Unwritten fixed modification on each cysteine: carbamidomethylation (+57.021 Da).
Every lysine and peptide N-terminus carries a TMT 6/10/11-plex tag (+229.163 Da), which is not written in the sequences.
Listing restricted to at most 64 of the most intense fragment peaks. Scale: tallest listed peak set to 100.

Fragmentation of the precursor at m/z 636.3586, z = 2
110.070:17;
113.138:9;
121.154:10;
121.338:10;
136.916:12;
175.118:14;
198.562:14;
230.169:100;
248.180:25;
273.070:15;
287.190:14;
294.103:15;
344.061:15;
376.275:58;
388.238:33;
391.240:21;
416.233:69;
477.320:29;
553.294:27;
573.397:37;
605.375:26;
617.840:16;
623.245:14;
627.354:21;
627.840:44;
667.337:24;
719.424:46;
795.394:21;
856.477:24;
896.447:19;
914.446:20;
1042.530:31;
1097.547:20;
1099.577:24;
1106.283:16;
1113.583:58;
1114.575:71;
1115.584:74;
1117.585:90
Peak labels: 110.070 = H immonium, 230.169 = tag ion, 287.190 = b1, 376.275 = y1, 388.238 = a2, 416.233 = b2, 477.320 = y2, 553.294 = b3, 605.375 = y3, 627.354 = p-H2O++, 627.840 = p-NH3++, 667.337 = b4, 719.424 = y4, 795.394 = b5, 856.477 = y5, 896.447 = b6
What it could be: {"GEHNQTK": 0.99}
Bonds covered: 6 of 6 | From protein: LIM domain and actin-binding protein 1 (Lima1, Q9ERG0) | Measured neutral mass: 1270.703 Da | Residues the ladder does not order: none

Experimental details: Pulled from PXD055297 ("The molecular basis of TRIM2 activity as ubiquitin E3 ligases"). The study's record names Homo sapiens and Mus musculus. Recorded for this sample: method: TMT isobaric labelling, high pH reversed-phase fractionation, nanoLC-MS/MS DDA; fraction: fraction 7. Proteolysis was carried out with trypsin. Frag. method: HCD.